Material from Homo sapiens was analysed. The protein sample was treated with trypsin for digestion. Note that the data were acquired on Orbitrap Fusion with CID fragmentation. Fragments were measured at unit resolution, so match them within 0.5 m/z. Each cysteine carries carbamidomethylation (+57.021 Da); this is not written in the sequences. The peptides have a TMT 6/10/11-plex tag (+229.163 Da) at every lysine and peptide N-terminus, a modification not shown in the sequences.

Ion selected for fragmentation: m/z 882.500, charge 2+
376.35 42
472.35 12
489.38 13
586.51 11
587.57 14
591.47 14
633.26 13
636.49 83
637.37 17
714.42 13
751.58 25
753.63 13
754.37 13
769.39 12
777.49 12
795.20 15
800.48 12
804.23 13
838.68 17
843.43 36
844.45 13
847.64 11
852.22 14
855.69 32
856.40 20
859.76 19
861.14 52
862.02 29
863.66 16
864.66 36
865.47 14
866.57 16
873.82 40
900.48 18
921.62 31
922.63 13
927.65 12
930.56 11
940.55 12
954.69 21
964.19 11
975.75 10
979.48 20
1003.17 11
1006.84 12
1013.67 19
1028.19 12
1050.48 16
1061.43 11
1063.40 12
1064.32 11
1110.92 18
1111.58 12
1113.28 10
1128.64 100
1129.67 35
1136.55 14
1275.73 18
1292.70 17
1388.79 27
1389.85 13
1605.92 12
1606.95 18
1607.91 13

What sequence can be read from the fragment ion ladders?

Precursor m/z 882.500 at 2+ works out to 1762.985 Da neutral mass.

y ladder from the C-terminus, baseline water + proton = 19.018:
y1 376.35: +357.33 = K(+229.16)
y2 489.38: +113.03 = L/I
y3 636.49: +147.11 = F
y4 751.58: +115.09 = D
y5 864.66: +113.08 = L/I
y6 921.62: +56.96 = G
y? 1292.70: +371.08 = an open gap
Subtract the last y ion from the whole peptide (MH+): 471.29 = a gap, perhaps E + L/I, or N + Q, after taking off the terminal +229.16

The b ions, taken from the N-terminus, build up from a proton (1.007):
b2 472.35: +471.34 = a gap, perhaps E + L/I, or N + Q, after taking off the terminal +229.16
b3 586.51: +114.16 = N
b4 714.42: +127.91 = Q
b5 843.43: +129.01 = E
b6 900.48: +57.05 = G
b7 1013.67: +113.19 = L/I
b8 1128.64: +114.97 = D
b9 1275.73: +147.09 = F
b10 1388.79: +113.06 = L/I
Taking water and the last b ion from MH+ leaves 357.19 = K(+229.16)

Partial sequence: <gap 471.34>NQEGLDFLK. L is written for L/I.

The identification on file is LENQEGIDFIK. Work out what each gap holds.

471.34 Da is [+229.1629]-LE, whose residues add up to 471.290.
Total: 1762.987 Da calculated, 1762.985 Da from the precursor.

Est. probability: 99%
Peak assignments: y1 (376.35); b2 (472.35); y2 (489.38); b3 (586.51); y3 (636.49); y3 M+1 (637.37); b4 (714.42); y4 (751.58); b5 (843.43); b5 M+1 (844.45); y5 (864.66); y5 M+1 (865.47); precursor-H2O++ (873.82); b6 (900.48); y6 (921.62); y6 M+1 (922.63); b7 (1013.67); b8-NH3 (1111.58); b8 (1128.64); b8 M+1 (1129.67); b9 (1275.73); y9 (1292.70); b10 (1388.79); b10 M+1 (1389.85)